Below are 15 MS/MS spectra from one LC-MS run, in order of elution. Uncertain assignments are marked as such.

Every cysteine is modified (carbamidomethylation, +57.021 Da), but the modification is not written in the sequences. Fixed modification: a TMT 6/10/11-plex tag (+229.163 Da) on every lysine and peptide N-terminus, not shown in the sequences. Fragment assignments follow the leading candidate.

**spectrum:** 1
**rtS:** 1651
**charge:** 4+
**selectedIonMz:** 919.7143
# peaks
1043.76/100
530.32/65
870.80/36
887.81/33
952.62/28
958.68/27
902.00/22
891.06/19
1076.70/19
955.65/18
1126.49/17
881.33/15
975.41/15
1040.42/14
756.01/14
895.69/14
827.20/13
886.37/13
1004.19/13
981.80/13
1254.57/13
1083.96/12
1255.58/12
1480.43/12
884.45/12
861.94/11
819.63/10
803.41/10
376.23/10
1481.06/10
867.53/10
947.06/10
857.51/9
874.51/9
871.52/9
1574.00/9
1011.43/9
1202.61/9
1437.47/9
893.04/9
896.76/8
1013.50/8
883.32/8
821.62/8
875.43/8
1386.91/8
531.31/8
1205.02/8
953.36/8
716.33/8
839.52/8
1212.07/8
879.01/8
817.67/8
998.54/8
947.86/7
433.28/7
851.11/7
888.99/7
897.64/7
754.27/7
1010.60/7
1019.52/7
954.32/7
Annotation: 376.23 = y1 +K, 433.28 = y2 +G, 530.32 = y3 +P, 716.33 = y4 +W, 803.41 = y5 +S, 955.65 = y14++, 1019.52 = y15++ +Q, 1083.96 = y16++ +Q, 1212.07 = y18++ +QQ, 998.54 = b6, 1126.49 = b7 +Q, 1254.57 = b8 +Q, 756.01 = b10++ +QQ, 1076.70 = b15++, 1386.91 = b20++, 1437.47 = b21++ +T, 1481.06 = b22++ +S, 1574.00 = b23++ +W, 886.37 = y6-H2O, 1010.60 = y15-H2O++, 1202.61 = y18-H2O++, 531.31 = y3 isotope, 1255.58 = b8 isotope
Best candidate: QQQQQQQQQQQQQQQ(+0.98)QQQHVTSWPGK
Estimated confidence: 20%
Alternatives: QQQQQQQQQQQQQQ(+0.98)QQQQHVTSWPGK [20%]; QQQQQQQQQQQQ(+0.98)QQQQQQHVTSWPGK [20%]; QQQQQQQQQQQQQ(+0.98)QQQQQHVTSWPGK [10%]
The site of the modification is ambiguous.

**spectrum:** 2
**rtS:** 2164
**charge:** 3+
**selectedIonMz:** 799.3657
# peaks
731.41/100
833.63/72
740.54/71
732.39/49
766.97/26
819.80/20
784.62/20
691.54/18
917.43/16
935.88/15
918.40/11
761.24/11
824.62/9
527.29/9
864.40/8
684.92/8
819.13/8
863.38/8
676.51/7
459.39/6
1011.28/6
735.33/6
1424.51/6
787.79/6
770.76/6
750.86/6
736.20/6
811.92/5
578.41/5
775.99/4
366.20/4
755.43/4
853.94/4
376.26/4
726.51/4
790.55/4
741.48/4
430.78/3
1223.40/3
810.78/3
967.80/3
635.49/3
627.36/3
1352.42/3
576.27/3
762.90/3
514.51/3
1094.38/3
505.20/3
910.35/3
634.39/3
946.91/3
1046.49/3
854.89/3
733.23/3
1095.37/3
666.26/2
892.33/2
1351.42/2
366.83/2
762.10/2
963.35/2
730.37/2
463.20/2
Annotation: -
Best candidate: no reliable match

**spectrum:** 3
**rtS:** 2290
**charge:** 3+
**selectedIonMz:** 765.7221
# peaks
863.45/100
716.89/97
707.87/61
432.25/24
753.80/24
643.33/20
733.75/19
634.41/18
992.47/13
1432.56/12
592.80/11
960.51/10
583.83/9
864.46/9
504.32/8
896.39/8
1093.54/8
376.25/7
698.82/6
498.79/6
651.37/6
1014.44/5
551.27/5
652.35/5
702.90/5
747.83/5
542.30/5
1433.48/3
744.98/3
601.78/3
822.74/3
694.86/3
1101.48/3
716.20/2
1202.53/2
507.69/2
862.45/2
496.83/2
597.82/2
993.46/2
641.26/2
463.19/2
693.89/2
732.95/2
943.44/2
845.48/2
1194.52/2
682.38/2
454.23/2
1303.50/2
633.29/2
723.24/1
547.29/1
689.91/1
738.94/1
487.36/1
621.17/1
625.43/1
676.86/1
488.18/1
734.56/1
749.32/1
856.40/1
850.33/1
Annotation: 376.25 = y1 +K, 504.32 = y2 +Q, 651.37 = y3 +F, 863.45 = y5 +PD, 432.25 = y5++, 992.47 = y6 +E, 496.83 = y6++, 1093.54 = y7 +T, 597.82 = y8++ +T, 641.26 = y9++ +S, 454.23 = b2 +HS, 682.38 = b4 +LN(+0.98), 856.40 = b6 +SS, 943.44 = b7 +S, 1014.44 = b8 +A, 507.69 = b8++, 1101.48 = b9 +S, 551.27 = b9++, 1202.53 = b10 +T, 601.78 = b10++, 1432.56 = b12 +TE, 716.89 = b12++, 822.74 = b14++ +PD, 896.39 = b15++ +F, 960.51 = b16++ +Q, 634.41 = y3-NH3, 498.79 = b8-H2O++, 542.30 = b9-H2O++, 592.80 = b10-H2O++, 643.33 = b11-H2O++, 707.87 = b12-H2O++, 864.46 = y5 isotope, 993.46 = y6 isotope, 1433.48 = b12 isotope
Best candidate: HSLN(+0.98)SSSASTTEPDFQK
Estimated confidence: 95%
Alternatives: none close
Mass error: +0.5 ppm
Backbone bonds with an ion: 12 of 16

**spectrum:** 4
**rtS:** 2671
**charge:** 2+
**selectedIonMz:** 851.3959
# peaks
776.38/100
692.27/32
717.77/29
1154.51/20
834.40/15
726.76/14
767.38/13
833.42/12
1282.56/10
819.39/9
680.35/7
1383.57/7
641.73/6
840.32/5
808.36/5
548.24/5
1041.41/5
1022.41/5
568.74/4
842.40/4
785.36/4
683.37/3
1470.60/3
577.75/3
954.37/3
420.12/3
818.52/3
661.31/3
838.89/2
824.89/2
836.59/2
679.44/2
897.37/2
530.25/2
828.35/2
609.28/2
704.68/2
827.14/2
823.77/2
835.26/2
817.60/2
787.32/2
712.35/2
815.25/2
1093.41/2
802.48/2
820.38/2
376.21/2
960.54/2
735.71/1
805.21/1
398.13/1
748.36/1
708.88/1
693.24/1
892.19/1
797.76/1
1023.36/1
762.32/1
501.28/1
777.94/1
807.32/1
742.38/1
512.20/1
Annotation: 420.12 = y4, 548.24 = y5 +Q, 661.31 = y6 +I, 1022.41 = y10, 680.35 = b4, 840.32 = b5 +C, 897.37 = b6 +G, 954.37 = b7 +G, 1041.41 = b8 +S, 1154.51 = b9 +I, 1282.56 = b10 +Q, 1383.57 = b11 +T, 1470.60 = b12 +S, 842.40 = prec-H2O++
Best candidate: TM(+15.99)MACGGSIQTSVN
Estimated confidence: 55%
Alternatives: TMM(+15.99)ACGGSIQTSVN [45%]
The site of the modification is ambiguous.

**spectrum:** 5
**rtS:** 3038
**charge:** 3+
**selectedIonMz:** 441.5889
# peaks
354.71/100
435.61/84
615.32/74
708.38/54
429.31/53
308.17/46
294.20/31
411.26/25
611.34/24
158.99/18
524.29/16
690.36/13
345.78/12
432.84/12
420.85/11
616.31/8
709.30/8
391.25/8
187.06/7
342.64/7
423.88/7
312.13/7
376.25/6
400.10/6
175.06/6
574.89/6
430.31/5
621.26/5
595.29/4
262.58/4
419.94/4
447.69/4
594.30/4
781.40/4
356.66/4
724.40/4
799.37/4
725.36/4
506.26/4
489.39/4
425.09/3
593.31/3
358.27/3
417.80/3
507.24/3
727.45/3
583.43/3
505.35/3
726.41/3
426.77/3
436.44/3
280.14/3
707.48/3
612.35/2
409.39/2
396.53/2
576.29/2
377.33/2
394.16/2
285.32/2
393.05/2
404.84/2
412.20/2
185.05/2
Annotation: 175.06 = y1 +R, 312.13 = y2 +H, 411.26 = y3 +V, 524.29 = y4 +L, 611.34 = y5 +S, 708.38 = y6 +P, 354.71 = y6++, 358.27 = b1 +Q, 429.31 = b2 +A, 615.32 = b3 +W, 308.17 = b3++, 799.37 = b5 +PS, 574.89 = b8++ +LVH, 294.20 = y2-H2O, 394.16 = y3-NH3, 690.36 = y6-H2O, 345.78 = y6-H2O++, 781.40 = b5-H2O, 435.61 = prec-H2O+++, 158.99 = W immonium, 430.31 = b2 isotope, 612.35 = y5 isotope, 616.31 = b3 isotope, 709.30 = y6 isotope
Best candidate: QAWPSLVHR
Estimated confidence: 99%
Alternatives: none close
Mass error: -0.7 ppm
Backbone bonds with an ion: 8 of 8

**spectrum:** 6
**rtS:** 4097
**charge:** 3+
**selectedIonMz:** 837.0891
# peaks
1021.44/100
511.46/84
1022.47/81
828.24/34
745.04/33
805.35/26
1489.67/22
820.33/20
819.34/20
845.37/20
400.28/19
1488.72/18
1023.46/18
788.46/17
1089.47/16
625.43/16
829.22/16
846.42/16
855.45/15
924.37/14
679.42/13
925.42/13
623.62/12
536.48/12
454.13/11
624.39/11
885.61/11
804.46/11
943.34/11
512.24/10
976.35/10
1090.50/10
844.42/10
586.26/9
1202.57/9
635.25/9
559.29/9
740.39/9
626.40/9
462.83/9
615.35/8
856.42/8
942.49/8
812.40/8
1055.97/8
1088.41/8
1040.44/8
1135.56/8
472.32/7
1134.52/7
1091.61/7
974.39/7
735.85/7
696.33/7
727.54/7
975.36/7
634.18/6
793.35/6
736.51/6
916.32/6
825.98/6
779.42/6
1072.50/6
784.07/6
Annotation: 559.29 = y4, 696.33 = y5 +H, 924.37 = y7 +PM, 462.83 = y7++, 1021.44 = y8 +P, 511.46 = y8++, 1134.52 = y9 +L, 828.24 = y14++, 885.61 = y15++ +D, 943.34 = y16++ +N(+0.98), 1055.97 = y18++ +PQ, 400.28 = b2 +VA, 625.43 = b4 +PQ, 740.39 = b5 +N(+0.98), 855.45 = b6 +D, 942.49 = b7 +S, 1089.47 = b8 +F, 1488.72 = b12, 745.04 = b12++, 793.35 = b13++ +P, 976.35 = b16++ +PMH, 1072.50 = b8-NH3, 615.35 = b10-H2O++, 735.85 = b12-H2O++, 626.40 = b4 isotope, 856.42 = b6 isotope, 1022.47 = y8 isotope, 1090.50 = b8 isotope
Best candidate: VAPQN(+0.98)DSFGTQLPPMHQQQR
Estimated confidence: 85%
Alternatives: VAPQ(+0.98)NDSFGTQLPPMHQQQR [10%]
The site of the modification is ambiguous.
Mass error: +2.9 ppm
Backbone bonds with an ion: 11 of 19

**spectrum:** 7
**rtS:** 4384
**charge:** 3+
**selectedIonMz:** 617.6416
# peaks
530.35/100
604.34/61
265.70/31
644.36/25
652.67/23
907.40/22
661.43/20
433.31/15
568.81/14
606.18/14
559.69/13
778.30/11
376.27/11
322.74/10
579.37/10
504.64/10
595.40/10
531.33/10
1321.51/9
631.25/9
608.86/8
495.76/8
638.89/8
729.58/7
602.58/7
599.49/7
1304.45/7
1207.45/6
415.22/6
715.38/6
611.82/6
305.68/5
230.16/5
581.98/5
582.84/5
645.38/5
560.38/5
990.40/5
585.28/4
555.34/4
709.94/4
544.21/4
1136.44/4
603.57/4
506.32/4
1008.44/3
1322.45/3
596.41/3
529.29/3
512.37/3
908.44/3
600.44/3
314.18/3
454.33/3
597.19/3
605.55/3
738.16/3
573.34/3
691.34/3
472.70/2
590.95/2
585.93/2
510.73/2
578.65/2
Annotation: 376.27 = y1 +K, 433.31 = y2 +G, 530.35 = y3 +P, 265.70 = y3++, 644.36 = y4 +N, 322.74 = y4++, 715.38 = y5 +A, 472.70 = y7++ +TQ, 631.25 = b3 +SY(+79.97)A, 778.30 = b4 +F, 907.40 = b5 +E, 1008.44 = b6 +T, 504.64 = b6++, 1136.44 = b7 +Q, 568.81 = b7++, 1207.45 = b8 +A, 604.34 = b8++, 1321.51 = b9 +N, 661.43 = b9++, 709.94 = b10++ +P, 512.37 = y3-H2O, 990.40 = b6-H2O, 495.76 = b6-H2O++, 559.69 = b7-H2O++, 595.40 = b8-H2O++, 531.33 = y3 isotope, 645.38 = y4 isotope, 908.44 = b5 isotope, 1322.45 = b9 isotope
Best candidate: SY(+79.97)AFETQANPGK
Estimated confidence: 85%
Alternatives: S(+79.97)YAFETQANPGK [10%]
The site of the modification is ambiguous.
Mass error: +0.7 ppm
Backbone bonds with an ion: 9 of 11

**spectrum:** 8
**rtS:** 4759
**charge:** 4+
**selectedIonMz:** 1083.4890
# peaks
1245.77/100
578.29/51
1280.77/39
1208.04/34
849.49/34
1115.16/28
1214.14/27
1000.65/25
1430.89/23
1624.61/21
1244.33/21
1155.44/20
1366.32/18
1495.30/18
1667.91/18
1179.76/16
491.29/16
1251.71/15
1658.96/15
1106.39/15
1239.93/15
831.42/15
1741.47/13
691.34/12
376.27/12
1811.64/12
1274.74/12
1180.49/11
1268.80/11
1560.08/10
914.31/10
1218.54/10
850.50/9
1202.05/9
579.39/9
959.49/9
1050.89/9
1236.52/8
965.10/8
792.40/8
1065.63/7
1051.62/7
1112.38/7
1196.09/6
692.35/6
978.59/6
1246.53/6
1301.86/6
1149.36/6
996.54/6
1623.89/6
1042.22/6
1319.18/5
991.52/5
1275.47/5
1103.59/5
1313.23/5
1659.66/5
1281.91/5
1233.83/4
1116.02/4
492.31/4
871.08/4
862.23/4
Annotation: 376.27 = y1 +K, 491.29 = y2 +D, 578.29 = y3 +S, 691.34 = y4 +L, 792.40 = y5 +T, 849.49 = y6 +G, 996.54 = y7 +F, 959.49 = b7, 1103.59 = b9 +GS, 1218.54 = b10 +D, 871.08 = b15++, 914.31 = b16++ +S, 965.10 = b17++ +T, 1000.65 = b18++ +A, 1050.89 = b19++ +T, 1115.16 = b20++ +Q, 1179.76 = b21++ +E, 1244.33 = b22++ +E, 1301.86 = b23++ +D, 1366.32 = b24++ +E, 1430.89 = b25++ +E, 1495.30 = b26++ +E, 1560.08 = b27++ +E, 1624.61 = b28++ +E, 1667.91 = b29++ +S, 1741.47 = b30++ +F, 831.42 = y6-H2O, 978.59 = y7-H2O, 1065.63 = y8-H2O, 991.52 = b18-H2O++, 1658.96 = b29-H2O++, 492.31 = y2 isotope, 579.39 = y3 isotope, 692.35 = y4 isotope, 850.50 = y6 isotope
Best candidate: QENTGSLGSDPSHSNSTATQEEDEEEEESFGTLSDK via the M+1 peak
Estimated confidence: 95%
Alternatives: none close
Backbone bonds with an ion: 24 of 35

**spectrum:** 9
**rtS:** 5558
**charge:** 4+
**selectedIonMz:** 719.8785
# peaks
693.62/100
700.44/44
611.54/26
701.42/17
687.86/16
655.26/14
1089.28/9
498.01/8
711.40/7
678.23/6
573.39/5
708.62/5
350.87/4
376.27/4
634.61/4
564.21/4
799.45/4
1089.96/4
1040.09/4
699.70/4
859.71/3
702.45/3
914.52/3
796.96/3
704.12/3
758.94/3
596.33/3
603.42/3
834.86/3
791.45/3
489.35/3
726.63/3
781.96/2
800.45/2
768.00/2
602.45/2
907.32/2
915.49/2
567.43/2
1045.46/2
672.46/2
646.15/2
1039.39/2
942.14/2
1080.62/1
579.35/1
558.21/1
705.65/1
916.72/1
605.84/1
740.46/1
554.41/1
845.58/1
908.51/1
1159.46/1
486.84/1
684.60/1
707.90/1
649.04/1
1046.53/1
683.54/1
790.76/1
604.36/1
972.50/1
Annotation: 376.27 = y1 +K, 489.35 = y2 +I, 603.42 = y3 +N, 700.44 = y4 +P, 350.87 = y4++, 799.45 = y5 +V, 914.52 = y6 +D, 699.70 = y10++, 498.01 = b4++, 859.71 = b10++, 611.54 = b11+++ +N, 655.26 = b12+++ +M, 693.62 = b13+++ +D, 1089.28 = b14++ +V, 604.36 = y3 isotope, 701.42 = y4 isotope, 800.45 = y5 isotope, 915.49 = y6 isotope
Best candidate: KYEDICPS(+27.99)THNMDVPNIK
Estimated confidence: 75%
Alternatives: KYEDICPST(+27.99)HNMDVPNIK [10%]
The site of the modification is ambiguous.

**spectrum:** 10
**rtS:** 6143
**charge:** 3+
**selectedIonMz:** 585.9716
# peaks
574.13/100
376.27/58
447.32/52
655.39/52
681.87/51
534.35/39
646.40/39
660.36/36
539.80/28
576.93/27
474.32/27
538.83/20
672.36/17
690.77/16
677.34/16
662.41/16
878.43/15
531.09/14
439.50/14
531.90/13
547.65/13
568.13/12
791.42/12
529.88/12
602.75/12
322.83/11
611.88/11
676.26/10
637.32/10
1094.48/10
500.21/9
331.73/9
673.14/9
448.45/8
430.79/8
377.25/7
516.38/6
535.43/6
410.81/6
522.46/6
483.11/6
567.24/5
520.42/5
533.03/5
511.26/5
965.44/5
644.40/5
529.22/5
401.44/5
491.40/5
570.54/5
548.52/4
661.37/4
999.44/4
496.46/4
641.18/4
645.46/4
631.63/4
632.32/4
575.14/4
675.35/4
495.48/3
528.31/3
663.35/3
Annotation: 376.27 = y1 +K, 447.32 = y2 +A, 534.35 = y3 +S, 662.41 = y4 +Q, 331.73 = y4++, 791.42 = y5 +E, 529.22 = b3 +LGE, 660.36 = b4 +M, 965.44 = b6 +W(+31.99)S, 1094.48 = b7 +E, 547.65 = b7++, 611.88 = b8++ +Q, 655.39 = b9++ +S, 690.77 = b10++ +A, 516.38 = y3-H2O, 644.40 = y4-H2O, 539.80 = y7-H2O++, 511.26 = b3-H2O, 474.32 = b6-H2O++, 538.83 = b7-H2O++, 602.75 = b8-H2O++, 646.40 = b9-H2O++, 681.87 = b10-H2O++, 632.32 = a4, 878.43 = y6 or b5, 377.25 = y1 isotope, 448.45 = y2 isotope, 535.43 = y3 isotope, 661.37 = b4 isotope, 663.35 = y4 isotope
Best candidate: LGEMW(+31.99)SEQSAK
Estimated confidence: 90%
Alternatives: none close
Mass error: +0.8 ppm
Backbone bonds with an ion: 7 of 10

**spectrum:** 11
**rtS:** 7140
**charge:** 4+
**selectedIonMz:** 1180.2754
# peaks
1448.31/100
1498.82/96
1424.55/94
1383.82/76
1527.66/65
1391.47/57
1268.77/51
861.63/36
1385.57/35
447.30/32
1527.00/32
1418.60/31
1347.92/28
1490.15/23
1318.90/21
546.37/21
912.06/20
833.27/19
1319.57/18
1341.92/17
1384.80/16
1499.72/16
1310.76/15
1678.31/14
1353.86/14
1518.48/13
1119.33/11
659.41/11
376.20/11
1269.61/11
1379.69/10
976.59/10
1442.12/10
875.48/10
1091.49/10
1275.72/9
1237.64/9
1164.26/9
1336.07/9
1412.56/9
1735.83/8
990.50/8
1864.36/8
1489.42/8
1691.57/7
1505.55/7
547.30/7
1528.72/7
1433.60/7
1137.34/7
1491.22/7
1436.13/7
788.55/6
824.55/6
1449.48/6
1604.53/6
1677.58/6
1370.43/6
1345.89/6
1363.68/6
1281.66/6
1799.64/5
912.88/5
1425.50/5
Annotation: 376.20 = y1 +K, 447.30 = y2 +A, 546.37 = y3 +V, 659.41 = y4 +L, 788.55 = y5 +E, 875.48 = y6 +S, 990.50 = y7 +D, 1363.68 = y10 +DEE, 833.27 = y13++ +PGM(+15.99), 861.63 = y14++ +G, 912.06 = y15++ +T, 976.59 = y16++ +E, 1091.49 = y18++ +TE, 1433.60 = b10, 1268.77 = b17++, 1319.57 = b18++ +T, 1383.82 = b19++ +E, 1448.31 = b20++ +E, 1498.82 = b21++ +T, 1527.00 = b22++ +G, 1604.53 = b24++ +PG, 1677.58 = b25++ +M(+15.99), 1799.64 = b27++ +DE, 1864.36 = b28++ +E, 547.30 = y3 isotope
Best candidate: LWGDDDEEEDEEEEDNKTEETGPGM(+15.99)DEEDSELVAK via the M+1 peak
Estimated confidence: 95%
Alternatives: none close
Backbone bonds with an ion: 17 of 34

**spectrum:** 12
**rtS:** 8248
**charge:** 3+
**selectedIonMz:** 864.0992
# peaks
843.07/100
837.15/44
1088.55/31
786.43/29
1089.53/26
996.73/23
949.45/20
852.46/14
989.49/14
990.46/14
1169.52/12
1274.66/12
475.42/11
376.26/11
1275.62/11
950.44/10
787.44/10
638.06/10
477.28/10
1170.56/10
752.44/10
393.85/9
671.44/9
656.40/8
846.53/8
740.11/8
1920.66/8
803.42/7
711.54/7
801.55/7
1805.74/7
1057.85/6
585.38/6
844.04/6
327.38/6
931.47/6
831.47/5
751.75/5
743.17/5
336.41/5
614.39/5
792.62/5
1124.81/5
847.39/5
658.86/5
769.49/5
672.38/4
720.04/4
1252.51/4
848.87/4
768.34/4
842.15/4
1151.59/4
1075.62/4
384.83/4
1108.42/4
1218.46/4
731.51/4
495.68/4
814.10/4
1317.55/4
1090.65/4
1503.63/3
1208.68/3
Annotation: 376.26 = y1 +K, 477.28 = y2 +T, 614.39 = y3 +H, 671.44 = y4 +G, 336.41 = y4++, 786.43 = y5 +N(+0.98), 393.85 = y5++, 949.45 = y6 +Y, 475.42 = y6++, 1169.52 = y8 +GY, 585.38 = y8++, 658.86 = y9++ +M(+15.99), 751.75 = y10++ +W, 801.55 = y11++ +V, 656.40 = b5, 803.42 = b6 +F, 989.49 = b8 +GE, 1088.55 = b9 +V, 1274.66 = b10 +W, 638.06 = b10++, 711.54 = b11++ +M(+15.99), 768.34 = y5-H2O, 931.47 = y6-H2O, 1151.59 = y8-H2O, 672.38 = y4 isotope, 787.44 = y5 isotope, 950.44 = y6 isotope, 1089.53 = b9 isotope, 1170.56 = y8 isotope, 1275.62 = b10 isotope
Best candidate: LGAGQFGEVWM(+15.99)GYYN(+0.98)GHTK
Estimated confidence: 95%
Alternatives: none close
Mass error: +1.1 ppm
Backbone bonds with an ion: 12 of 18

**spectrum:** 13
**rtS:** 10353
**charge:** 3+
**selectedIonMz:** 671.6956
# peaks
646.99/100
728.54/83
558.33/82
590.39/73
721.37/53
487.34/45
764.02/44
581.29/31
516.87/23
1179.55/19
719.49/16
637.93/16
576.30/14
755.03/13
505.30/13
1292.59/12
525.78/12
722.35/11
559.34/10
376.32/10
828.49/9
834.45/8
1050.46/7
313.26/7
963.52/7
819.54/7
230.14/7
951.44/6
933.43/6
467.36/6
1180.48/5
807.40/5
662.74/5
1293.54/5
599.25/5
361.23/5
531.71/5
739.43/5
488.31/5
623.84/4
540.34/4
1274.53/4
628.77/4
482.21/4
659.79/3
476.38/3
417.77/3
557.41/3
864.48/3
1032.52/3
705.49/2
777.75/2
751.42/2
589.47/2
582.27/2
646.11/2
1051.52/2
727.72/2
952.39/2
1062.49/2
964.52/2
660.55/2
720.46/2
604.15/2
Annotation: -
Best candidate: not identified

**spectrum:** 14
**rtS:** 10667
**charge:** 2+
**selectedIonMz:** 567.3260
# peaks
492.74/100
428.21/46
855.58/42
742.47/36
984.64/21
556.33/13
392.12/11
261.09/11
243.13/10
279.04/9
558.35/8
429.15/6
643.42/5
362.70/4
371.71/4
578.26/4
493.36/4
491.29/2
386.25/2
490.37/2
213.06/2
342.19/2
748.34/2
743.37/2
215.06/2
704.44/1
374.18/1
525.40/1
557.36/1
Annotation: 279.04 = y2 +EM, 392.12 = y3 +L, 491.29 = y4 +V, 578.26 = y5 +S, 386.25 = b2 +GV, 556.33 = b4 +GI, 643.42 = b5 +S, 742.47 = b6 +V, 855.58 = b7 +L, 984.64 = b8 +E, 261.09 = y2-H2O, 374.18 = y3-H2O, 558.35 = prec-H2O++, 557.36 = b4 isotope, 743.37 = b6 isotope
Best candidate: GVGISVLEM
Estimated confidence: 99%
Alternatives: none close
Mass error: +0.8 ppm
Backbone bonds with an ion: 6 of 8

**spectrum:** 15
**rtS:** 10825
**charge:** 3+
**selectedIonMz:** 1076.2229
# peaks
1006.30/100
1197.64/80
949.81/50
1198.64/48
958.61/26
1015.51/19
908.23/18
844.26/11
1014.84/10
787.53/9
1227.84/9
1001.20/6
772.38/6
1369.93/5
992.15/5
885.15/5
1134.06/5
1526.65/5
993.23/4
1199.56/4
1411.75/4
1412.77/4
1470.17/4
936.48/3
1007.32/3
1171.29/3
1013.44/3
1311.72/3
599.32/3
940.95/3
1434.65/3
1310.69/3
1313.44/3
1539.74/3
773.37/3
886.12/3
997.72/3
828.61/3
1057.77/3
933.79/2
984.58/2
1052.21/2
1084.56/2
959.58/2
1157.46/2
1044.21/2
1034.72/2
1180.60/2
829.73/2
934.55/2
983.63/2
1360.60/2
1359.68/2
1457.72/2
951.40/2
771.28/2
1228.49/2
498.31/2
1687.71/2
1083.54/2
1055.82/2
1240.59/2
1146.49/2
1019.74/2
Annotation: 772.38 = y7, 1013.44 = y9 +QI, 1197.64 = y11 +PS, 1310.69 = y12 +I, 1411.75 = y13 +T, 1539.74 = y14 +Q, 984.58 = b6, 787.53 = b11++, 844.26 = b12++ +I, 908.23 = b13++ +Q, 958.61 = b14++ +T, 1014.84 = b15++ +I, 1171.29 = b18++ +PSQ, 1227.84 = b19++ +I, 1369.93 = b22++ +GNL, 1180.60 = y11-NH3, 1006.30 = b15-H2O++, 949.81 = b14-H2O++ or b14-NH3++, 773.37 = y7 isotope, 1198.64 = y11 isotope, 1311.72 = y12 isotope, 1412.77 = y13 isotope
Best candidate: HLM(+15.99)ELDVSCNEIQTIPSQIGNLEALR via the M+1 peak
Estimated confidence: 80%
Alternatives: HLM(+15.99)ELDVSCN(+0.98)EIQTIPSQIGNLEALR [20%]
A deamidated peptide is hard to tell from a heavier isotope of the unmodified one.

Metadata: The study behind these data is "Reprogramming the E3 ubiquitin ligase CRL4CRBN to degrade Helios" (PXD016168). The sample analysed here came from Homo sapiens. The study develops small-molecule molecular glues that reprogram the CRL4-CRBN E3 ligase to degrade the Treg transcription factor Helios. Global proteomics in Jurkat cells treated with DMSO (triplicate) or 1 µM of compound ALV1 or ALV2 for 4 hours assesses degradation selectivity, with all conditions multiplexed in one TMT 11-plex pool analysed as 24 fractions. Conditions of this sample: run type: fraction series; strain: Jurkat; material: cells; health: T-cell acute lymphoblastic leukemia cell line; time: 4 hours; tmt channels: vehicle (DMSO) x3, ALV1 1 µM, ALV2 1 µM; fraction: 1. Protease used: trypsin. Acquisition details: instrument Orbitrap Fusion Lumos, fragmentation CID. Fragment tolerance: 0.5 m/z.